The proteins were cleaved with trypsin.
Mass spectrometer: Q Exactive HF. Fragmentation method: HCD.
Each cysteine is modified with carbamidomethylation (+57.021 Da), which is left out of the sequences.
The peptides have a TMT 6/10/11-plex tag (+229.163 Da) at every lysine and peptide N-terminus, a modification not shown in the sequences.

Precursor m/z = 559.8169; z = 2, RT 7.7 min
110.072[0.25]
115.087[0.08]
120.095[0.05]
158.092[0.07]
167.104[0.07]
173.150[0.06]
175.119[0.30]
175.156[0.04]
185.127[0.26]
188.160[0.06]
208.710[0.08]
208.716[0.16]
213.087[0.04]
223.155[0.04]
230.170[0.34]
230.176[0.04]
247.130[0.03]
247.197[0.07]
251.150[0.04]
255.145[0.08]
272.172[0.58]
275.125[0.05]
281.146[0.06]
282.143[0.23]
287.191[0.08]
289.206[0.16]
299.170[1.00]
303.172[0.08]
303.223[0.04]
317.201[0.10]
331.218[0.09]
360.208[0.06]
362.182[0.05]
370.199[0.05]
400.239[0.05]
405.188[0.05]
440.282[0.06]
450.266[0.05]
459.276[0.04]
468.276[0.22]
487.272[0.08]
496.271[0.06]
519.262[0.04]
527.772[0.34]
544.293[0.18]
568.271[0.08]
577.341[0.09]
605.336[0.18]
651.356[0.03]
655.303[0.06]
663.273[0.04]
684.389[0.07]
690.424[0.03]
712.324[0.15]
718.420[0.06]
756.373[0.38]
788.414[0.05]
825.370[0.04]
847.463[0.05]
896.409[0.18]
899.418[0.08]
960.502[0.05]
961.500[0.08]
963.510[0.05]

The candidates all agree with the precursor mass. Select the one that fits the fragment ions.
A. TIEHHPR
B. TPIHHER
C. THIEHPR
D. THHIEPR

Final answer: D, THHIEPR. In terms of matched b and y ions, the counts are 5 for A, 3 for B, 7 for C and 9 for D.

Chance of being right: 0.99
What each peak is:
ion	m/z
immonium H	110.07
y1-NH3	158.09
y1	175.12
tag ion	230.17
y2-NH3	255.15
y2	272.17
a1	303.22
b1	331.22
a2	440.28
b2-H2O	450.27
b2	468.28
a3	577.34
b3	605.34
y5	651.36
a4	690.42
b4	718.42
y6	788.41
b5	847.46